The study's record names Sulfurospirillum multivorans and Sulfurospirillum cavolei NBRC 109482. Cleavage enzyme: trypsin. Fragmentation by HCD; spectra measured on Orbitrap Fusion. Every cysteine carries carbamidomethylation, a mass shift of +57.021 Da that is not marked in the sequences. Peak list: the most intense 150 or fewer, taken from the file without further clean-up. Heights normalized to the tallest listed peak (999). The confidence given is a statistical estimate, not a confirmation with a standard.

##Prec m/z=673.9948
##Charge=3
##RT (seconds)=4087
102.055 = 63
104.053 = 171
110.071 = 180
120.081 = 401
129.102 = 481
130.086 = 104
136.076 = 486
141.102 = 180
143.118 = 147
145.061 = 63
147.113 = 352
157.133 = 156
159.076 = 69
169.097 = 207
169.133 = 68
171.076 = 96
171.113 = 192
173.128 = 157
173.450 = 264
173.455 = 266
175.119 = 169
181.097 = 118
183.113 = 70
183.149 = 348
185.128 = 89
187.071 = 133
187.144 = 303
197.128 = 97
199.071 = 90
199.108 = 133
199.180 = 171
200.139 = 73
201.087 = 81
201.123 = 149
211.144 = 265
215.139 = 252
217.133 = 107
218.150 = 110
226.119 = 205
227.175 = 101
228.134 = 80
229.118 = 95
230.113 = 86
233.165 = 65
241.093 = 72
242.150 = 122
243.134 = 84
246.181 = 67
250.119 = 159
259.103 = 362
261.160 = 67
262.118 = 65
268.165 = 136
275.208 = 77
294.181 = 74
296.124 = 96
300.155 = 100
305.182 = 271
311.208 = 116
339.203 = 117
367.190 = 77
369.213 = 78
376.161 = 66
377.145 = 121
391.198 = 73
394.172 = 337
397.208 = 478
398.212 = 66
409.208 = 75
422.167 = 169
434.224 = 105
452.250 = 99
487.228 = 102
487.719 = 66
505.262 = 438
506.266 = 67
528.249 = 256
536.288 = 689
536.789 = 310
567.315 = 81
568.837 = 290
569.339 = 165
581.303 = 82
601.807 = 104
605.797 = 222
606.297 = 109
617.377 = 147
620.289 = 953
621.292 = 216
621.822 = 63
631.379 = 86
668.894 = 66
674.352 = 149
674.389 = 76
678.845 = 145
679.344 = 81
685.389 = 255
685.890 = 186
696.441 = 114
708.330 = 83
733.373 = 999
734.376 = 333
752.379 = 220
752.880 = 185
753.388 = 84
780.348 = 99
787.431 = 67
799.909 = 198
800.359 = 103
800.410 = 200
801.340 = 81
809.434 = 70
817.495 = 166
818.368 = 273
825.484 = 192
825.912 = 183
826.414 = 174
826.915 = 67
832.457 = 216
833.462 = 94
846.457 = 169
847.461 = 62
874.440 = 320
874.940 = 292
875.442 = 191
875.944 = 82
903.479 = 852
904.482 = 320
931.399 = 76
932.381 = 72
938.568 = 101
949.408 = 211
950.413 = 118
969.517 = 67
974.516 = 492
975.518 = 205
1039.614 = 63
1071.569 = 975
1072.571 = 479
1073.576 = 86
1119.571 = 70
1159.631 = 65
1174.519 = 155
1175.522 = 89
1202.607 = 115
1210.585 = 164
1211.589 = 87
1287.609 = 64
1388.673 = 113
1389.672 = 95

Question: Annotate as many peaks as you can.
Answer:
102.06	immonium E
104.05	immonium M
129.10	y1-H2O
130.09	y1-NH3
136.08	immonium Y
141.10	internal PA-CO
143.12	internal LG-CO
145.06	b2
147.11	y1
159.08	internal SA
169.10	internal PA
171.11	internal LG
183.15	internal PL-CO
187.07	internal GE
199.18	internal LL-CO
200.14	y2-H2O
201.09	internal AE
201.12	y2-NH3
211.14	internal PL
218.15	y2
226.12	internal PAG
227.18	internal LL
229.12	internal LD
241.09	b3-H2O
242.15	internal AGL
259.10	b3
268.17	internal PLG
300.16	internal LGE
305.18	y3
339.20	internal PAGL
367.19	y7 2+
394.17	a4
397.21	internal PLGE
398.21	internal PLGE M+1
422.17	b4
434.22	y4
505.26	y5
506.27	y5 M+1
528.25	internal PLGEM
536.29	y11 2+
536.79	y11 2+ M+1
567.32	internal PAGLLD
601.81	y12 2+
620.29	y6
621.29	y6 M+1
733.37	y7
734.38	y7 M+1
799.91	y16 2+
800.36	b8-H2O
800.41	y16 2+ M+1
801.34	b8-NH3
818.37	b8
846.46	y8
847.46	y8 M+1
903.48	y9
904.48	y9 M+1
931.40	b9-H2O
932.38	b9-NH3
949.41	b9
950.41	b9 M+1
974.52	y10
975.52	y10 M+1
1071.57	y11
1072.57	y11 M+1
1073.58	y11 M+2
1174.52	b12
1175.52	b12 M+1
1202.61	y12
1287.61	b13
1388.67	y14
1389.67	y14 M+1

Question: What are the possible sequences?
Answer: GSNYPLGEMPAGLLDAESAK (confidence 0.99)

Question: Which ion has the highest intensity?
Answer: m/z 733.373: y7, the last 7 residues (LDAESAK), charge 1+.

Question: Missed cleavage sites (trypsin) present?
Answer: Count: 0.

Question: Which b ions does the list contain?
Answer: b2, b3, b4, b8, b9, b12 and b13.